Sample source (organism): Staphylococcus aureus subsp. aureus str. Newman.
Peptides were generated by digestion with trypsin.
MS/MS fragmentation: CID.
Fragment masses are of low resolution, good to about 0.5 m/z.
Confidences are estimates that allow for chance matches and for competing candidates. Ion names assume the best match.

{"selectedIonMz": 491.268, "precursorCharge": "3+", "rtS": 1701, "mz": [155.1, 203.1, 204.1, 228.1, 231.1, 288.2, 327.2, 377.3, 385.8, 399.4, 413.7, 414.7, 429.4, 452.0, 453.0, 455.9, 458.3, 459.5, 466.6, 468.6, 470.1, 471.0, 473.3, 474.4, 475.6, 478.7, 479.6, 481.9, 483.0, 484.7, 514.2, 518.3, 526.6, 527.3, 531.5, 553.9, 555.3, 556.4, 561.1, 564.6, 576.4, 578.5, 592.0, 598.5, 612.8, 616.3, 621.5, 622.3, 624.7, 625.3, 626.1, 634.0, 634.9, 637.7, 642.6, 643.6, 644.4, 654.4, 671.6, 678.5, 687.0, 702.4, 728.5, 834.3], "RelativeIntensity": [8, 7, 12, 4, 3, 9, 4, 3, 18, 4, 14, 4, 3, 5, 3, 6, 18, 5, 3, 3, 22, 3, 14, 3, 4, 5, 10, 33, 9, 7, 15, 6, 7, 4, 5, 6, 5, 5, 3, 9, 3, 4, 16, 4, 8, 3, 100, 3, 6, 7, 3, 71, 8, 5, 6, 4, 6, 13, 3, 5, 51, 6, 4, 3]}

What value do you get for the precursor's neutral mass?
1470.782 Da. Working: subtract the proton mass 1.00728 from the m/z, then multiply by 3.

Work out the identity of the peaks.
y2 = 288.2, y4 = 514.2, y6^2+ = 385.8, y9^2+ = 564.6, y10^2+ = 621.5, y11^2+ = 687.0, y11^3+ = 458.3, b2 = 231.1, b6 = 702.4, b8^2+ = 479.6, a2 = 203.1

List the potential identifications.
{"VMNEIDKKPELR": "secure"}